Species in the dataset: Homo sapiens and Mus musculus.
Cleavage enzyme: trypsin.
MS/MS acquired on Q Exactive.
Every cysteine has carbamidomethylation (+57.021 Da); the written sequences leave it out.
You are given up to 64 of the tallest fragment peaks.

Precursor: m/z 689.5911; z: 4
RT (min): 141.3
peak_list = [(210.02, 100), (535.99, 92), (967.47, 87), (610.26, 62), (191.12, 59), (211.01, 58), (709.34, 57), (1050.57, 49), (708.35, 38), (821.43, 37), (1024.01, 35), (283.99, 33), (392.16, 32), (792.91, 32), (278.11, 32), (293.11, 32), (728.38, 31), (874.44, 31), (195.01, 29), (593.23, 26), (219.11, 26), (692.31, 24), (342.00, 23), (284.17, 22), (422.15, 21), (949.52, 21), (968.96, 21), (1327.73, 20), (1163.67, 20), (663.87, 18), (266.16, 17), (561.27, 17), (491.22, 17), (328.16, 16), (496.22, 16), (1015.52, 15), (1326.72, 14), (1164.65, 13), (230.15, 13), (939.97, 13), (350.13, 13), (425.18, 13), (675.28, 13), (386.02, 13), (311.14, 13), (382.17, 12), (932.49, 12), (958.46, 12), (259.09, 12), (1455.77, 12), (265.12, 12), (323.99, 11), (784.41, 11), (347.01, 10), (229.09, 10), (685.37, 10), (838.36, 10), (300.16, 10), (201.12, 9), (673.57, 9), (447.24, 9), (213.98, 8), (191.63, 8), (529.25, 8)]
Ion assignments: 191.12 (a(2)), 219.11 (b(2)), 229.09 (internal NN), 230.15 (internal TK), 259.09 (internal EE), 265.12 (internal EY-28), 266.16 (y(2)-18), 278.11 (internal YN), 284.17 (y(2)), 293.11 (internal EY), 300.16 (internal LGE), 328.16 (internal NNV), 350.13 (internal GEY), 382.17 (b(3)), 392.16 (internal YNN), 422.15 (internal EYE), 447.24 (y(3)), 491.22 (internal YNNV), 496.22 (b(4)), 561.27 (y(4)), 593.23 (b(5)-17), 610.26 (b(5)), 663.87 (y(10)(2+)), 692.31 (b(6)-17), 708.35 (y(5)), 709.34 (b(6)), 728.38 (y(11)(2+)), 792.91 (y(12)(2+)), 821.43 (y(6)), 874.44 (y(13)(2+)), 932.49 (y(7)-17), 949.52 (y(7)), 958.46 (y(15)-18(2+)), 967.47 (y(15)(2+)), 1024.01 (y(16)(2+)), 1050.57 (y(8)), 1163.67 (y(9)), 1326.72 (y(10)), 1327.73 (y(10) iso1), 1455.77 (y(11))
Call: AFYNNVLGEYEEYITKLFNYHK
How sure: near certain, 99%
Modifications: none
Precursor mass error: +0.8 ppm
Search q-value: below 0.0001
From protein: Ornithine aminotransferase, mitochondrial (OAT, P04181)
Location: 114-135
Organism: Homo sapiens
Order not fixed by the main ion series: A1-F2, G8-E9, H21-K22